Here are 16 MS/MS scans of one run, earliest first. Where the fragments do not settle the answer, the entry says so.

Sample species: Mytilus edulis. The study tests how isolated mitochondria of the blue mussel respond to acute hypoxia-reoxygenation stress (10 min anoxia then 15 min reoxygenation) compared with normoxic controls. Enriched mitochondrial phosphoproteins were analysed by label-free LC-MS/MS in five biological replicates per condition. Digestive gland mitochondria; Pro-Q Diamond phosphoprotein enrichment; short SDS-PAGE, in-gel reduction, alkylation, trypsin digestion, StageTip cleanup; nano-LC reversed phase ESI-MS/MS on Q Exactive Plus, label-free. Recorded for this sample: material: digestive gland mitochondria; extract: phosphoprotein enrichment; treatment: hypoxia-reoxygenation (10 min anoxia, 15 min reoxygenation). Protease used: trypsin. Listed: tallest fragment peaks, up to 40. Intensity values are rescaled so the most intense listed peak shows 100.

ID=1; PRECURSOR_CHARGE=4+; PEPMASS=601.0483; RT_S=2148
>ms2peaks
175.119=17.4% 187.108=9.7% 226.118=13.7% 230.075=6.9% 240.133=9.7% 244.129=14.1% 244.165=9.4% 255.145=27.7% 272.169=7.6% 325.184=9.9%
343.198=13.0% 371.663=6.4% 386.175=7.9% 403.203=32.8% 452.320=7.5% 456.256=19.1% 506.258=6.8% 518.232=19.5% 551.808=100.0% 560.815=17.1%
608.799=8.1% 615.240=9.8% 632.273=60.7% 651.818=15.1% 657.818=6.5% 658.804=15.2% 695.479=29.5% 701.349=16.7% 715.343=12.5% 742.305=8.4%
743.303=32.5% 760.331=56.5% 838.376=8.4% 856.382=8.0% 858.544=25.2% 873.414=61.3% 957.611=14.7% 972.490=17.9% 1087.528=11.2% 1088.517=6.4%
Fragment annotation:
y(1)	175.119
b(2)	187.108
internal-ND	230.075
b(3)-H2O	240.133
internal-DK	244.129
y(6)-H2O++	371.663
y(3)-NH3	386.175
y(3)	403.203
y(4)	518.232
y(5)-NH3	615.240
y(5)	632.273
b(13)++	658.804
b(14)++	715.343
y(6)-NH3	743.303
y(6)	760.331
y(7)-NH3	856.382
y(7)	873.414
y(8)	972.490
b(11)	1088.517
ID: VSAEDKGTGN[+0.9840]KNNIVIQNDNNR
Assignment confidence: 30%
Close rivals: VSAEDKGTGNKNN[+0.9840]IVIQNDNNR (prob. 25%); VSAEDKGTGNKN[+0.9840]NIVIQNDNNR (prob. 25%); anything else (prob. 20%)
Too few site-determining ions to place the modification firmly.
Measured neutral mass: 2400.164 Da

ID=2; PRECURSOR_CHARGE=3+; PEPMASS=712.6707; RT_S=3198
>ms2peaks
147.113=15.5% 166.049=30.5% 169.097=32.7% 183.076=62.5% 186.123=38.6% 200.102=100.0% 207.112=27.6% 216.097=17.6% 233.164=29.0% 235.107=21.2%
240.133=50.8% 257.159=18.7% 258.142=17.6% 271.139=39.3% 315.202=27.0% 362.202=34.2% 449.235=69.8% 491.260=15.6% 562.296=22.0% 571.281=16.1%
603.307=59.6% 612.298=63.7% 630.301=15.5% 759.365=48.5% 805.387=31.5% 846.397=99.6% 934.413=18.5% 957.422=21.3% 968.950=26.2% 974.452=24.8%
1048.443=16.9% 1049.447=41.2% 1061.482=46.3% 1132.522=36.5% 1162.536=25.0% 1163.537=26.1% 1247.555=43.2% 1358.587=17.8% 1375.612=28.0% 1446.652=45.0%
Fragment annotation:
y(1)	147.113
b(2)-NH3	183.076
b(2)	200.102
internal-AY-CO	207.112
internal-SQ	216.097
internal-AY	235.107
y(2)-H2O	257.159
y(2)-NH3	258.142
b(3)	271.139
y(3)	362.202
y(4)	449.235
internal-AYAK[+57.0215]	491.260
y(5)	612.298
y(6)	759.365
y(7)	846.397
y(8)-NH3	957.422
y(17)++	968.950
y(8)	974.452
y(9)	1061.482
y(10)	1132.522
b(11)	1162.536
b(11) 13C	1163.537
y(11)	1247.555
y(12)-NH3	1358.587
y(12)	1375.612
y(13)	1446.652
ID: AQAYAK[+57.0215]AQDASQSFYSSQK
Assignment confidence: 70%
Close rivals: anything else (prob. 30%)
Measured neutral mass: 2134.990 Da

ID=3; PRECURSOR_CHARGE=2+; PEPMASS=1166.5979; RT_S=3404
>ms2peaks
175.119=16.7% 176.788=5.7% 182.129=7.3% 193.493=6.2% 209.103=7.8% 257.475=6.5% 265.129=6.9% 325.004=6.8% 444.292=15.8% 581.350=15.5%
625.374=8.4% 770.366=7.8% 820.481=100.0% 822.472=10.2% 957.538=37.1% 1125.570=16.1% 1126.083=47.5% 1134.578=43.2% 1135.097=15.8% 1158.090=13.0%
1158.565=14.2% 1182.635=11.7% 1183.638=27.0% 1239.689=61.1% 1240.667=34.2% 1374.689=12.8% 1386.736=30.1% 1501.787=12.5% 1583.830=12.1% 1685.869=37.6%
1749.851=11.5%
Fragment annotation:
y(1)	175.119
internal-AH	209.103
y(4)	444.292
y(5)	581.350
y(8)	820.481
y(9)	957.538
y(11)	1182.635
y(11) 13C	1183.638
y(13)	1386.736
ID: QVQNITM[+15.9949]NFGPQHPAAHGVLR as its M+1 isotope
Assignment confidence: 75%
Close rivals: QVQNITM[+15.9949]N[+0.9840]FGPQHPAAHGVLR (prob. 15%); anything else (prob. 10%)
Deamidation and a 13C precursor both add about 1 Da.
Measured neutral mass: 2331.181 Da (M+1 peak)

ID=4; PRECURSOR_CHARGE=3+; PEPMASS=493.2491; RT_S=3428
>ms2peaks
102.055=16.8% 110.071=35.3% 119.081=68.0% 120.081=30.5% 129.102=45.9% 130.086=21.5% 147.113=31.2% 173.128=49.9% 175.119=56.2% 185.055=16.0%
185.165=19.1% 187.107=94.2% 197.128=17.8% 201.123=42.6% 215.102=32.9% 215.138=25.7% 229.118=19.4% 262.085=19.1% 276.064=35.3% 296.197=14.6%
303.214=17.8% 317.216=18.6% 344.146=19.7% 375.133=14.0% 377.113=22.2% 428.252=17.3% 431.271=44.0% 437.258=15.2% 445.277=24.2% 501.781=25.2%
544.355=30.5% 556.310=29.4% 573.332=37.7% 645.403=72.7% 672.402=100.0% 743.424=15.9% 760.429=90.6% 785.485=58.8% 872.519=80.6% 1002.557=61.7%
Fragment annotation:
imm. E	102.055
y(1)	175.119
b(2)	262.085
y(2)	303.214
internal-DVE	344.146
internal-C[+57.0215]DV	375.133
b(3)	377.113
y(7)-H2O++	428.252
y(3)	431.271
y(7)++	437.258
y(8)++	501.781
y(4)	544.355
y(5)	645.403
y(6)	760.429
y(8)	1002.557
ID: TC[+57.0215]DVELDTLQKR
Assignment confidence: 99%
Precursor error: +0.8 ppm
Measured neutral mass: 1476.725 Da
Stretches of unproven order: T1-C2

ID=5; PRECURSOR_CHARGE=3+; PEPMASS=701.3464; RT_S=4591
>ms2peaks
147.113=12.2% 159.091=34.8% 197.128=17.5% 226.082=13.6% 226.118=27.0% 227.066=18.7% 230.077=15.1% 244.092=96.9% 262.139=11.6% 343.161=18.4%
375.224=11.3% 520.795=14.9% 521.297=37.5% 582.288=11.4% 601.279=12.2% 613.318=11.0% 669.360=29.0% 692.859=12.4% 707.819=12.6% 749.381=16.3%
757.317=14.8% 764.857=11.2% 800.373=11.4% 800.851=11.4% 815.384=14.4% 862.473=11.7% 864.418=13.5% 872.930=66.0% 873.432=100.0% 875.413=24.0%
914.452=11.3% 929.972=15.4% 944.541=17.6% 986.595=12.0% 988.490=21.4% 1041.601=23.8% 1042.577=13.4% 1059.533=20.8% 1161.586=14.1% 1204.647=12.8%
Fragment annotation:
y(1)	147.113
b(2)-H2O	226.082
b(2)-NH3	227.066
b(2)	244.092
b(5)	582.288
y(14)-NH3++	864.418
y(14)++	872.930
y(14)++ 13C	873.432
y(8)	986.595
ID: DQLPQEEC[+57.0215]DKLREEIAK as its M+1 isotope
Assignment confidence: 90%
Measured neutral mass: 2101.017 Da (M+1 peak)
Stretches of unproven order: D1-Q2, P4-Q5, E6-D9, K10-A16

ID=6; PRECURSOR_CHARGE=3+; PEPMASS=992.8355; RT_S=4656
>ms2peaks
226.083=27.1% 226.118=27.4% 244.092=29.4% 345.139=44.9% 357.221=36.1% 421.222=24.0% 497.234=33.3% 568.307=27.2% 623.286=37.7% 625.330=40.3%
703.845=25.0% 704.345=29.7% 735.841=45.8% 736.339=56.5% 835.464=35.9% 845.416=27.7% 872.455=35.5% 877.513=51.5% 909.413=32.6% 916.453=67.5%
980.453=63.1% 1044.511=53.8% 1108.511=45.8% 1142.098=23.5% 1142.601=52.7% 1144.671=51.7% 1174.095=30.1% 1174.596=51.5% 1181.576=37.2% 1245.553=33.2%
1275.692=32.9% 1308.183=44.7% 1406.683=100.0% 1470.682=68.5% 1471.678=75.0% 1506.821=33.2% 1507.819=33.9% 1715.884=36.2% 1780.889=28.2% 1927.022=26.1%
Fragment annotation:
b(3)-H2O	244.092
b(4)-H2O	345.139
y(3)-CH4SO	357.221
y(3)	421.222
internal-PAVGGD	497.234
y(10)++	623.286
y(12)-CH4SO++	703.845
y(12)-CH4SO++ 13C	704.345
y(12)++	735.841
y(12)++ 13C	736.339
y(7)-CH4SO	845.416
y(7)	909.413
y(8)-CH4SO	916.453
y(8)	980.453
y(9)-CH4SO	1044.511
y(9)	1108.511
y(21)-CH4SO++	1142.098
y(21)-CH4SO++ 13C	1142.601
y(21)++	1174.095
y(21)++ 13C	1174.596
y(10)-CH4SO	1181.576
y(10)	1245.553
y(12)-CH4SO	1406.683
y(12)	1470.682
y(12) 13C	1471.678
b(16)	1506.821
b(16) 13C	1507.819
y(15)-CH4SO	1715.884
ID: SSSTPAVGGDKPLPVLPQHQAMIEDM[+15.9949]VR
Assignment confidence: 85%
Close rivals: anything else (prob. 15%)
Precursor error: +0.1 ppm
Measured neutral mass: 2975.485 Da
Stretches of unproven order: S1-V7, G8-L16, P17-Q18, M22-D25, M26-R28

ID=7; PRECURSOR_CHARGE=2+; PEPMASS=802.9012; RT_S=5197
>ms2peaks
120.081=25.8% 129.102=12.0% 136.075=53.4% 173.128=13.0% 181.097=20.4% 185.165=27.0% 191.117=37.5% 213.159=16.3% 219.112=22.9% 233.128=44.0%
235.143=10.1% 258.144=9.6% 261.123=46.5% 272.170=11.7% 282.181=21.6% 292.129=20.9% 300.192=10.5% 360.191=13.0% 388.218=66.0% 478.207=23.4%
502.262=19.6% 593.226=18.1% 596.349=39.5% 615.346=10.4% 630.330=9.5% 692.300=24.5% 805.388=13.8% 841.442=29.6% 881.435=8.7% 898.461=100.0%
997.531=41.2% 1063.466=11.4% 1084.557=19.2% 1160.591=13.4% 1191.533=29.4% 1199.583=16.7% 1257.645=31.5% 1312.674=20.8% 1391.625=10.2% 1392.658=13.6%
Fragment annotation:
imm. F	120.081
y(1)-H2O	129.102
imm. Y	136.075
a(2)	191.117
b(2)	219.112
internal-PY-CO	233.128
internal-PY	261.123
internal-PYV	360.191
y(4)	388.218
y(5)	502.262
y(6)	615.346
y(8)	841.442
y(9)-NH3	881.435
y(9)	898.461
y(10)	997.531
y(11)	1160.591
y(12)	1257.645
ID: AFQ[+0.9840]PYVGPELNPGSK
Assignment confidence: 90%
Close rivals: AFQPYVGPELNPGSK as its M+1 isotope (prob. 5%)
Deamidation and a 13C precursor both add about 1 Da.
Precursor error: -0.2 ppm
Measured neutral mass: 1603.788 Da
Stretches of unproven order: A1-F2, P8-E9, P12-K15

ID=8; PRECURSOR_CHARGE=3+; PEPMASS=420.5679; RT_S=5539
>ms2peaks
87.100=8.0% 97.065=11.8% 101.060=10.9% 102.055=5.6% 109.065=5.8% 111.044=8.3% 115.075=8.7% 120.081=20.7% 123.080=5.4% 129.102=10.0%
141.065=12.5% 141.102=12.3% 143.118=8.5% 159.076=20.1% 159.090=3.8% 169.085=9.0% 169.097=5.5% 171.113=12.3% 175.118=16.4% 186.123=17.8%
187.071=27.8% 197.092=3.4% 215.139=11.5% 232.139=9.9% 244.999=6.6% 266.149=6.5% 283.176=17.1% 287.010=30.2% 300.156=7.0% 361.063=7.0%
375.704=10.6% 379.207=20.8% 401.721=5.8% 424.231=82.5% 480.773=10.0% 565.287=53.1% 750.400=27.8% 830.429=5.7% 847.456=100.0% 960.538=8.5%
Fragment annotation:
imm. E	102.055
imm. F	120.081
a(2)	143.118
internal-GE-CO	159.076
imm. W	159.090
b(2)	171.113
y(1)	175.118
internal-GE	187.071
y(2)	232.139
internal-PK[+57.0215]	283.176
b(3)	300.156
y(5)++	375.704
y(3)	379.207
y(6)++	424.231
y(7)++	480.773
y(4)	565.287
y(5)	750.400
y(6)-NH3	830.429
y(6)	847.456
y(7)	960.538
ID: LGELPK[+57.0215]WFGR
Assignment confidence: 75%
Close rivals: anything else (prob. 25%)
Measured neutral mass: 1258.682 Da

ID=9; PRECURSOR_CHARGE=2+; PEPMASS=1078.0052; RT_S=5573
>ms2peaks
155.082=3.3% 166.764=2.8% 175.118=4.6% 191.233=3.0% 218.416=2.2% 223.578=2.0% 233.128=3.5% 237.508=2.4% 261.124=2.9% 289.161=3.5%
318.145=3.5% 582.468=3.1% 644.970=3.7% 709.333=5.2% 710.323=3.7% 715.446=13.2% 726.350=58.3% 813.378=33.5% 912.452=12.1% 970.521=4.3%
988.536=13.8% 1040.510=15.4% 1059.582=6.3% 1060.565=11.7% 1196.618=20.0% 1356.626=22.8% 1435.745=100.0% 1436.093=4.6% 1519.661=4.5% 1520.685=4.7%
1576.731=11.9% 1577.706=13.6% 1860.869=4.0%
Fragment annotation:
internal-GP	155.082
y(1)	175.118
internal-PY-CO	233.128
internal-PY	261.124
y(2)	289.161
internal-GPY	318.145
y(6)-NH3	709.333
y(6)	726.350
y(7)	813.378
y(8)	912.452
y(9)	1040.510
y(12)	1356.626
y(14)	1576.731
ID: FLGPYGYC[+57.0215]GVQVSPPNENR as its M+1 isotope
Assignment confidence: 99%
Measured neutral mass: 2153.996 Da (M+1 peak)
Stretches of unproven order: F1-Y5, G6-Y7, C8-V10, P14-E17

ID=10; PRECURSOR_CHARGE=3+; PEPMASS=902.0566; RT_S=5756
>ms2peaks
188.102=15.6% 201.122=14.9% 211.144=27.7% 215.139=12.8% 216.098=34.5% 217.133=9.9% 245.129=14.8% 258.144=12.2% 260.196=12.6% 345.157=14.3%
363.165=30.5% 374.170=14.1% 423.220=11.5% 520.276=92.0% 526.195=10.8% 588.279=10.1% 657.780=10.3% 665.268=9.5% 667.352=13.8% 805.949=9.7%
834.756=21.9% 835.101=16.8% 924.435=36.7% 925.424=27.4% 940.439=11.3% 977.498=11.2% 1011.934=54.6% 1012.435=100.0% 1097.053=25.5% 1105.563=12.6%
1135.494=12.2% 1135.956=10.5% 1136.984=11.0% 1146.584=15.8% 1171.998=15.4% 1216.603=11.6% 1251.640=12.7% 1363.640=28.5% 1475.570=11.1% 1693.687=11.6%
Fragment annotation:
a(2)	188.102
b(2)	216.098
y(2)-H2O	258.144
b(3)-H2O	345.157
b(3)	363.165
internal-PFE	374.170
y(3)	423.220
y(4)	520.276
y(5)	667.352
y(7)	924.435
y(13)-NH3	1693.687
ID: NTFSGGDWQEEERDQPC[+57.0215]FPFEK as its M+1 isotope
Assignment confidence: 90%
Measured neutral mass: 2703.148 Da (M+1 peak)
Stretches of unproven order: N1-T2, S4-Q15, P16-C17, F20-K22

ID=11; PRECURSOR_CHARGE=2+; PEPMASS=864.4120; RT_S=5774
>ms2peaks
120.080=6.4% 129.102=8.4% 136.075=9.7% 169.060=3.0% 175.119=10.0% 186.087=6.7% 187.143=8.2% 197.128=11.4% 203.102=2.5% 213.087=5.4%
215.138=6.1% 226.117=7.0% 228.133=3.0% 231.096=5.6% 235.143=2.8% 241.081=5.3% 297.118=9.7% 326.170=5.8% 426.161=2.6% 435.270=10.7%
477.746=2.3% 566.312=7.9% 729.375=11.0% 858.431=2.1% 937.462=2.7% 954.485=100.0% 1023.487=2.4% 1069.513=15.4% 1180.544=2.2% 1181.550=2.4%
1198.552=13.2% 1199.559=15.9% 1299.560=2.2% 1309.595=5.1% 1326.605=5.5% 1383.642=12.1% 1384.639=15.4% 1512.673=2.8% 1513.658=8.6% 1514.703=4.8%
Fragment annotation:
imm. F	120.080
imm. Y	136.075
y(1)	175.119
internal-GQ	186.087
a(2)	187.143
b(2)-H2O	197.128
internal-TE-CO	203.102
internal-DP	213.087
b(2)	215.138
internal-PQ	226.117
internal-TE	231.096
b(3)-H2O	326.170
y(3)	435.270
y(7)++	477.746
y(4)	566.312
y(5)	729.375
y(7)-NH3	937.462
y(7)	954.485
y(8)	1069.513
y(9)-H2O	1180.544
y(9)-H2O 13C	1181.550
y(9)	1198.552
y(9) 13C	1199.559
y(10)-NH3	1309.595
y(10)	1326.605
y(11)	1383.642
y(11) 13C	1384.639
y(12)	1512.673
ID: ITEGQEDPQYMFLR as its M+1 isotope
Assignment confidence: 99%
Measured neutral mass: 1726.809 Da (M+1 peak)
Stretches of unproven order: I1-T2, P8-Q9, F12-L13

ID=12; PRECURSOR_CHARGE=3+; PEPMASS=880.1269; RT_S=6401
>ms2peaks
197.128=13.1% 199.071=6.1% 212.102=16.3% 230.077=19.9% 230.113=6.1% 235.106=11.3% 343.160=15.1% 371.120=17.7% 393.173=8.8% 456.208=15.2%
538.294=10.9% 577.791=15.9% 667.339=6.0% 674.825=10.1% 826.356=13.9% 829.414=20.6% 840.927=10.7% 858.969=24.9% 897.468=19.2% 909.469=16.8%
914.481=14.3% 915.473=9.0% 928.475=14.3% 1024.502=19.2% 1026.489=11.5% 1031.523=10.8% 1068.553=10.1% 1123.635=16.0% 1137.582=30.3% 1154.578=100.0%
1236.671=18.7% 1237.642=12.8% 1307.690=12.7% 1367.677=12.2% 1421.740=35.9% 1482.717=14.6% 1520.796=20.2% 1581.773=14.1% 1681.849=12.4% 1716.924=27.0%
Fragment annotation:
b(3)-H2O	212.102
b(3)	230.113
internal-IDN	343.160
b(4)	393.173
y(4)	538.294
y(5)	667.339
y(15)++	858.969
y(7)	909.469
y(16)-NH3++	914.481
y(8)	1024.502
y(9)	1137.582
y(10)	1236.671
y(11)	1307.690
y(12)	1421.740
y(13)	1520.796
y(15)	1716.924
ID: ASAYALTDQPVVNAVIDNKEISYR as its M+1 isotope
Assignment confidence: 85%
Close rivals: ASAYALTDQ[+0.9840]PVVNAVIDNKEISYR (prob. 10%)
Deamidation and a 13C precursor both add about 1 Da.
Measured neutral mass: 2637.359 Da (M+1 peak)
Stretches of unproven order: A1-A3, A5-Q9, P10-V11, N18-K19, I21-R24

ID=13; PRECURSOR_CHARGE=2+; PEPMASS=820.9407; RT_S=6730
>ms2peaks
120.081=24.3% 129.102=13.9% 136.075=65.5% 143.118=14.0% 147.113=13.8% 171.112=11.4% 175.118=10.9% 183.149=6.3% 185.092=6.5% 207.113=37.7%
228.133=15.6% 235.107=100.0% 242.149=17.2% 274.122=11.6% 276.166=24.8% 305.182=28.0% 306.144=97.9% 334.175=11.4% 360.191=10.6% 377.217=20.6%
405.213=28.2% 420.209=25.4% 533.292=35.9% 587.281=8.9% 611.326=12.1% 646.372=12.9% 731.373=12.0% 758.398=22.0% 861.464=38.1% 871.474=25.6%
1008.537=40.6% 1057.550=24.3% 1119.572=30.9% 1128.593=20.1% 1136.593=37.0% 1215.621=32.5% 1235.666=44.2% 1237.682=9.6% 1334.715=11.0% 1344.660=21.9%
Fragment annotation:
imm. F	120.081
y(1)-H2O	129.102
internal-AV-CO	143.118
y(1)	147.113
internal-AV	171.112
a(2)	207.113
b(2)	235.107
b(3)	306.144
a(4)	377.217
b(4)	405.213
b(10)	1057.550
y(13)	1334.715
ID: FSAVVRPDNAAPNPGK as its M+1 isotope
Assignment confidence: 75%
Close rivals: anything else (prob. 25%)
Measured neutral mass: 1639.867 Da (M+1 peak)

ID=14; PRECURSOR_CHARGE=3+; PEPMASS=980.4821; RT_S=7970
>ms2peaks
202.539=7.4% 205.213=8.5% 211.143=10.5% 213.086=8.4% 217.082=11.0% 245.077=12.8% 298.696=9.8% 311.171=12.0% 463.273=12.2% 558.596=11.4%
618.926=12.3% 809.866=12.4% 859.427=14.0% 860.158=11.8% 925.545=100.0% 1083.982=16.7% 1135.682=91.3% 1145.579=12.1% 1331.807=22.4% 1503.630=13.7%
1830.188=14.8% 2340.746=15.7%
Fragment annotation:
internal-PL	211.143
internal-ED-CO	217.082
internal-ED	245.077
internal-PNV	311.171
y(9)++	463.273
y(9)	925.545
y(11)	1135.682
y(13)	1331.807
ID: TM[+15.9949]LEDLGVDEDDEEPVPLPNVNAGILK as its M+1 isotope
Assignment confidence: 60%
Close rivals: anything else (prob. 40%)
Measured neutral mass: 2938.424 Da (M+1 peak)

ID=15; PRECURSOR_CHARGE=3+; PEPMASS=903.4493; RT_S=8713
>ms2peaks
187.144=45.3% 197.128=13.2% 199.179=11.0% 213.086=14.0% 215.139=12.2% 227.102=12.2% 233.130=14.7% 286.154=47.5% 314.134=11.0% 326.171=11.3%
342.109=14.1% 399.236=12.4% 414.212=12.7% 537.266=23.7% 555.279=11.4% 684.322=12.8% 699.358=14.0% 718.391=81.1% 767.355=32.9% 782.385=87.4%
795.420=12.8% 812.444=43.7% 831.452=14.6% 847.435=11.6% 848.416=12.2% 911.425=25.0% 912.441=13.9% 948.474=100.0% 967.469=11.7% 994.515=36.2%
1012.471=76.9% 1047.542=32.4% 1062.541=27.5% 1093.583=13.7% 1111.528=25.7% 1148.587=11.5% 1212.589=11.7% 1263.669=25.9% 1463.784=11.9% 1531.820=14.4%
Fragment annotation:
internal-LT-CO	187.144
internal-LT-H2O	197.128
internal-LT	215.139
internal-PE	227.102
b(2)	286.154
internal-EPS	314.134
b(3)	399.236
internal-IWN	414.212
internal-PEGGLT	555.279
b(5)	699.358
y(6)	782.385
b(6)-NH3	795.420
b(6)	812.444
y(7)	911.425
y(8)-CH4SO	948.474
y(8)	1012.471
y(9)-CH4SO	1047.542
y(10)-CH4SO	1148.587
y(10)	1212.589
ID: VWIWNIPEGGLTETVTEPSM[+15.9949]YLR as its M+1 isotope
Assignment confidence: 90%
Measured neutral mass: 2707.326 Da (M+1 peak)
Stretches of unproven order: V1-W2, W4-N5, P7-E13, T14-V15, P18-R23

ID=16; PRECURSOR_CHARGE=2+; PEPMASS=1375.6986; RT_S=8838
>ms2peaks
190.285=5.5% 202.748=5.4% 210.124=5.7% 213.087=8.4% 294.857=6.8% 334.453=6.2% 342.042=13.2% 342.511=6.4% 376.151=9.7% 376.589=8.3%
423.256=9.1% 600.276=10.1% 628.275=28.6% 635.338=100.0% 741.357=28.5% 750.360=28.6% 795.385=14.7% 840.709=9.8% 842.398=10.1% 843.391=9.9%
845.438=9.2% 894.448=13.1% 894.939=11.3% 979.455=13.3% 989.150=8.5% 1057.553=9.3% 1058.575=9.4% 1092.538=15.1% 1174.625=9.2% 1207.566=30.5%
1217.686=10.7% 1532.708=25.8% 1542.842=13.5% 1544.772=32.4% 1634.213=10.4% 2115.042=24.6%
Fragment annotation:
internal-DP	213.087
internal-PDY	376.151
y(3)	423.256
a(5)	600.276
b(5)	628.275
y(5)	635.338
b(6)	741.357
y(6)	750.360
b(14)++	795.385
b(7)	842.398
b(16)++	894.448
b(8)	979.455
b(9)	1092.538
b(10)	1207.566
y(11)	1217.686
b(13)	1532.708
y(14)	1542.842
b(19)	2115.042
ID: DFIDHITHIDPIDGVVLVDPDYLK as its M+1 isotope
Assignment confidence: 90%
Measured neutral mass: 2749.383 Da (M+1 peak)
Stretches of unproven order: D1-H5, P11-D13, L17-V18, P20-D21, Y22-K24